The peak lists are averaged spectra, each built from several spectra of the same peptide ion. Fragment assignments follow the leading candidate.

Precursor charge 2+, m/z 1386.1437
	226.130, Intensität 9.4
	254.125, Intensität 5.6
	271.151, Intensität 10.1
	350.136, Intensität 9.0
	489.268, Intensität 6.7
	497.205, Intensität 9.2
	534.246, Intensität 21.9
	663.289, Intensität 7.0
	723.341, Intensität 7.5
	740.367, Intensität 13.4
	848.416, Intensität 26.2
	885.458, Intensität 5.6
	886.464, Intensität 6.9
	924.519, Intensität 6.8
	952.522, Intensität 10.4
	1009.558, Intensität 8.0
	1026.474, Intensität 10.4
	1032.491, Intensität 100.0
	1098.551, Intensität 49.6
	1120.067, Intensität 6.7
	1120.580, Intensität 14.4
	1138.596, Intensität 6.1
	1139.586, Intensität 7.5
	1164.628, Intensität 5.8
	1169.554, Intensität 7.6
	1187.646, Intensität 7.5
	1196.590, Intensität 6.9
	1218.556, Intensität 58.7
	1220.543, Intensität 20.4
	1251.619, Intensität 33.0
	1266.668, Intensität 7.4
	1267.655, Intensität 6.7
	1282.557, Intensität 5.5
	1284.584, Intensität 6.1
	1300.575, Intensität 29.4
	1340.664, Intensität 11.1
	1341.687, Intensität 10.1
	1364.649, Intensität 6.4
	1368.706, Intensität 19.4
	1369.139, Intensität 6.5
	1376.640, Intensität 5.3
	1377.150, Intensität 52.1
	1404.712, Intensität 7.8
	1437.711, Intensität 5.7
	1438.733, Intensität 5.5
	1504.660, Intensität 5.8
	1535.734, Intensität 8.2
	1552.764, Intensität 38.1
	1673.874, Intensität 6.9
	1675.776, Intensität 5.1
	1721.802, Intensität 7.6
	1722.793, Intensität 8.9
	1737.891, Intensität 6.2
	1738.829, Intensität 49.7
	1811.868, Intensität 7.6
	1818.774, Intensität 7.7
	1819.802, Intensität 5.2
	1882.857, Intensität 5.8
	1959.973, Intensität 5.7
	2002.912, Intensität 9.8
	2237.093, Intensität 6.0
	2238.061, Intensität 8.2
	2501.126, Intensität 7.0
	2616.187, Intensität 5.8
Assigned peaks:
  254.125 b2-NH3
  271.151 b2
  534.246 y4
  663.289 y5
  723.341 b7-NH3
  740.367 b7
  924.519 a9
  952.522 b9
  1032.491 y9
  1120.580 b10-H2O
  1138.596 b10
  1139.586 b10 M+1
  1218.556 y11
  1266.668 b11
  1267.655 b11 M+1
  1377.150 precursor-H2O²⁺
  1438.733 b13
  1535.734 b14-H2O
  1721.802 b16-H2O
  1722.793 b16-NH3
  1819.802 y16
  2238.061 b21
  2501.126 y23
Potential peptides:
1) RNPVSGEVLWQGN[Deamidated]DADAAQVEQAC[Carbamidomethyl]R | 85%
2) anything else | 15%
Calculated mass: 2770.2729 Da | Matched intensity: 43% | Residues whose order the peaks leave open: R1-N2, P3-E7, V8-L9, G12-N13, A15-D16, A17-V20, Q22-R25

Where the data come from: The sample derives from Escherichia coli. Frag. method: HCD.